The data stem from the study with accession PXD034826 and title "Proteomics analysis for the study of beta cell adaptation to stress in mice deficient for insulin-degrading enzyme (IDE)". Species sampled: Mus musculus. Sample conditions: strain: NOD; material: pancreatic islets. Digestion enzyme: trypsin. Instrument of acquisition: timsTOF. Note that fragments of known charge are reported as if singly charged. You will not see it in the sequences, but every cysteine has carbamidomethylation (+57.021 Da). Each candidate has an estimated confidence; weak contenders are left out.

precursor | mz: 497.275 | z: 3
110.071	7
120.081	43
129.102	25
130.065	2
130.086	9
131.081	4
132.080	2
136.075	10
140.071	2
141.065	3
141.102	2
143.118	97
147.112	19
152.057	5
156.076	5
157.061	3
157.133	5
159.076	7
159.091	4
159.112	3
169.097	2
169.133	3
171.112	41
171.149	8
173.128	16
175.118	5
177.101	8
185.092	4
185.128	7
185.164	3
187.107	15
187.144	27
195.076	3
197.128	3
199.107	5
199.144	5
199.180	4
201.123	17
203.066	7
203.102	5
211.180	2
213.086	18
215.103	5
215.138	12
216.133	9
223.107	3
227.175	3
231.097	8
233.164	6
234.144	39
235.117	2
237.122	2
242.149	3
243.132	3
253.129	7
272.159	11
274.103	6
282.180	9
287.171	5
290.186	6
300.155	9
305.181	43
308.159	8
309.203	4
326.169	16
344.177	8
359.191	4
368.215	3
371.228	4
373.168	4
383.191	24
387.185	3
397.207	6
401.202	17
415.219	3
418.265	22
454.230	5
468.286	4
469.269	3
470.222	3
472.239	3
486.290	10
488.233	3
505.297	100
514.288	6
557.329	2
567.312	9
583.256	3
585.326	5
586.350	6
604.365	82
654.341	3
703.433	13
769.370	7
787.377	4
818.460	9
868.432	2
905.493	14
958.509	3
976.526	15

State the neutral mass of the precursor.
Subtract 1.00728 from the m/z and multiply the result by 3: 1488.803 Da.

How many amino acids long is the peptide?
The peptide is 15 residues long.

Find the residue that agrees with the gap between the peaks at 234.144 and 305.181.
The residue matching the gap of 71.037 is alanine (A), residue mass 71.037.

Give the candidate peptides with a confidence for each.
GLETIASDVVSLASK - 0.99

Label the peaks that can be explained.
505.297 y5, 143.118 a2, 604.365 y6, 305.181 y3, 171.112 b2, 234.144 y2, 187.144 int TI-CO, 129.102 y1-H2O, 383.191 b4-H2O, 418.265 y4, 147.112 y1, 213.086 int ET-H2O, 401.202 b4, 201.123 y4-NH3++, 187.107 int VS, 976.526 y10, 905.493 y9, 703.433 y7, 215.138 int TI, 272.159 a3, 486.290 a5, 818.460 y8, 130.086 y1-NH3, 216.133 y2-H2O, 567.312 b6-H2O, 300.155 b3, 231.097 int ET, 171.149 int VV-CO, 185.128 int IA, 769.370 b8-H2O, 159.076 int AS, 203.066 int SD, 514.288 b5, 274.103 int ASD, 586.350 y6-H2O, 157.133 int IA-CO, 203.102 int ET-CO, 287.171 y3-H2O, 585.326 b6, 199.144 int VV, 215.103 int DV, 787.377 b8, 359.191 int SLAS, 131.081 int AS-CO, 373.168 int ASDV, 371.228 int VSLA, 197.128 int TI-H2O, 243.132 int LE, 654.341 b7-H2O, 159.112 int VS-CO, 387.185 int IASD, 141.065 int AS-H2O, 415.219 int ETIA, 958.509 y10-H2O, 557.329 a6, 868.432 b9-H2O, 169.097 int VS-H2O

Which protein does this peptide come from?
Dihydrolipoyllysine-residue acetyltransferase component of pyruvate dehydrogenase complex, mitochondrial (Dlat, Q8BMF4), residues 528 to 542.